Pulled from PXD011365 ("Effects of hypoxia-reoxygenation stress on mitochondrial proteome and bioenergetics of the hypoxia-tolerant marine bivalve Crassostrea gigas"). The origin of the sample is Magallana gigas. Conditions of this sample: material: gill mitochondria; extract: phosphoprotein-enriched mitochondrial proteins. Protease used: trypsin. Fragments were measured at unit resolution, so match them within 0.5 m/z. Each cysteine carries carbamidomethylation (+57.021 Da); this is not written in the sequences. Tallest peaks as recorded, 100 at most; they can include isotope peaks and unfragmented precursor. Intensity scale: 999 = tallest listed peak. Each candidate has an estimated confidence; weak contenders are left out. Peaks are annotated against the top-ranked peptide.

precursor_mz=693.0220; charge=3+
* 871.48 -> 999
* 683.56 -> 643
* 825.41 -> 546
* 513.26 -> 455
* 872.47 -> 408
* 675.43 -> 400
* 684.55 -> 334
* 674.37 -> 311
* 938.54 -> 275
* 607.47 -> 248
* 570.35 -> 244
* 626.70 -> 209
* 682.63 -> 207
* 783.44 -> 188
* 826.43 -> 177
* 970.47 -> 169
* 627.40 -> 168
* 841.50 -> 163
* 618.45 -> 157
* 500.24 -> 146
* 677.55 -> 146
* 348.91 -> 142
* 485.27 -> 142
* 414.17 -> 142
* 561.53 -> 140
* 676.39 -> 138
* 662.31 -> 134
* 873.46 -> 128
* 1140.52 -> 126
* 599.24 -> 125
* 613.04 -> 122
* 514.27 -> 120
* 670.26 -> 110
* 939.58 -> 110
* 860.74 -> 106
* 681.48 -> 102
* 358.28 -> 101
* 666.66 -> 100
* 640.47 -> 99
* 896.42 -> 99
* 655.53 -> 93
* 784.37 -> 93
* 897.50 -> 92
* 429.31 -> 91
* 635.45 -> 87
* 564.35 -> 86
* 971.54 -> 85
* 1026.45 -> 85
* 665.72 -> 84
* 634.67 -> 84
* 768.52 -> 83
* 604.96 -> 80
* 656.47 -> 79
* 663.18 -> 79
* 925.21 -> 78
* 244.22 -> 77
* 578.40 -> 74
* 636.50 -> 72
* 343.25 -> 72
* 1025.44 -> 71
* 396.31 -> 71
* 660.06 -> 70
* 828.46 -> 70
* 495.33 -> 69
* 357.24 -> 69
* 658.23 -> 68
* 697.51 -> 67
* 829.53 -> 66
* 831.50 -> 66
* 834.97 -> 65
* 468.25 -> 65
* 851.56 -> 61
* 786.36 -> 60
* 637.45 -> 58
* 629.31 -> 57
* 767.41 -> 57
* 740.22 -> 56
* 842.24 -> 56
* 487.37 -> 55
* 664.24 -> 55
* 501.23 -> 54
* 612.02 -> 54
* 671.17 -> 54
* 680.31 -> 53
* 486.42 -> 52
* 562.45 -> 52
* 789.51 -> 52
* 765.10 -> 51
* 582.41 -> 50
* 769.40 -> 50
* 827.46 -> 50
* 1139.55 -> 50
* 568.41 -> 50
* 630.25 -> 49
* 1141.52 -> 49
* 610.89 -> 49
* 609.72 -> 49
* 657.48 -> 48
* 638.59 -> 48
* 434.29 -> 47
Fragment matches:
y2: 244.22
y4: 358.28
y5: 429.31
y6: 500.24
y7: 599.24
y8^2: 348.91
y9: 825.41
y10: 938.54
y13^2: 655.53
b3: 357.24
b6: 640.47
b7: 768.52
b9: 1026.45
b10: 1139.55
b10^2: 570.35
b11^2: 626.70
b14^2: 789.51
b16^2 or y17^2: 860.74
y6 13C: 501.23
b7 13C: 769.40
y9 13C: 826.43
y10 13C: 939.58
Proposed peptides:
#1 NNKPGEQEEIIEPVAAGGPK - 99%
Modified residues: none
Formula: C89H145N25O32
Matched intensity: 23%
Cleavages seen: 12 of 19
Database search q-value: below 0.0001
Observed mass: 2076.044 Da